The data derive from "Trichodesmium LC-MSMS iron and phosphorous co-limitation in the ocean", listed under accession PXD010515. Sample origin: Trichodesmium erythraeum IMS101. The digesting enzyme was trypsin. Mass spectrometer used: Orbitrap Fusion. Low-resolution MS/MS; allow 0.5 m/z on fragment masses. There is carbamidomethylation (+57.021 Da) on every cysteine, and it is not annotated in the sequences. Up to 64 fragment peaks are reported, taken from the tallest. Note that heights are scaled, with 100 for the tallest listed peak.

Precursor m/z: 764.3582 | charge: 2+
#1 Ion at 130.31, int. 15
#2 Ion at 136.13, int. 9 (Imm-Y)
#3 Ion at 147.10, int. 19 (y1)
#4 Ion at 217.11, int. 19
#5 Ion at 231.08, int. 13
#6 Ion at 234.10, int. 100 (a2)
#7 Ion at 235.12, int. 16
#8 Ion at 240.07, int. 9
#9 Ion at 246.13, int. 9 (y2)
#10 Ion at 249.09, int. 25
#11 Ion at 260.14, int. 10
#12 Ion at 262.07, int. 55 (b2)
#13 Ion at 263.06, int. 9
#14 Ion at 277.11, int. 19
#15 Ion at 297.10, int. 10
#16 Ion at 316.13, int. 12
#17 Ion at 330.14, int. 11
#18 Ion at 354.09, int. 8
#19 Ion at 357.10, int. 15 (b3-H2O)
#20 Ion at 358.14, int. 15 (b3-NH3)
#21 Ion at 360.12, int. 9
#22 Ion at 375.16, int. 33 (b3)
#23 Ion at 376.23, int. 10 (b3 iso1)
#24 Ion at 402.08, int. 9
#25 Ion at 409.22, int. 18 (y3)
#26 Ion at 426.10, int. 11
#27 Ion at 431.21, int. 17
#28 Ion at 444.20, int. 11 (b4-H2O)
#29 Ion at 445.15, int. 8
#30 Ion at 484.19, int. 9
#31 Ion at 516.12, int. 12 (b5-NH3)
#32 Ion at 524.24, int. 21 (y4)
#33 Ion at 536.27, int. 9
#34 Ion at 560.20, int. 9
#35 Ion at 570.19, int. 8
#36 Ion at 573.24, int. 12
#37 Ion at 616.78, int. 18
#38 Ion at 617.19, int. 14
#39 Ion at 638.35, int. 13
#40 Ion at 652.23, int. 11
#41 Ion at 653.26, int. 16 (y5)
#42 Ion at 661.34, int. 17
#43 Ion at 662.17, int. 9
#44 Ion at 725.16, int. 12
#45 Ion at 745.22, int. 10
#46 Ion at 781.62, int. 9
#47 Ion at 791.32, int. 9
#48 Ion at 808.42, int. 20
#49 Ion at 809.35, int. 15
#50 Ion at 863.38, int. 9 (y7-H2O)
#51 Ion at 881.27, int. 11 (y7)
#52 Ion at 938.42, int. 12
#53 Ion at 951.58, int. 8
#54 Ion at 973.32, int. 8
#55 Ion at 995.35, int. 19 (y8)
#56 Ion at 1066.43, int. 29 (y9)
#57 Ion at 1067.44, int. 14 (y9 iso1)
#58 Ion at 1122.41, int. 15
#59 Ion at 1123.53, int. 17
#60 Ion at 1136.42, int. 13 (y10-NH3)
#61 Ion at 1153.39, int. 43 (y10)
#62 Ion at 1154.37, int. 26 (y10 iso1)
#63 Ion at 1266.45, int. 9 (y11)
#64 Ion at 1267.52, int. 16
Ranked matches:
1) NFISANNNEDYVK 0.99
Precursor mass error: +1.1 ppm
Share of listed intensity explained: 50%
Bond coverage: 10 of 12
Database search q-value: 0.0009
Protein's organism: Trichodesmium erythraeum
Specificity: one end was not made by the enzyme
Order not shown by the fragments: N1-F2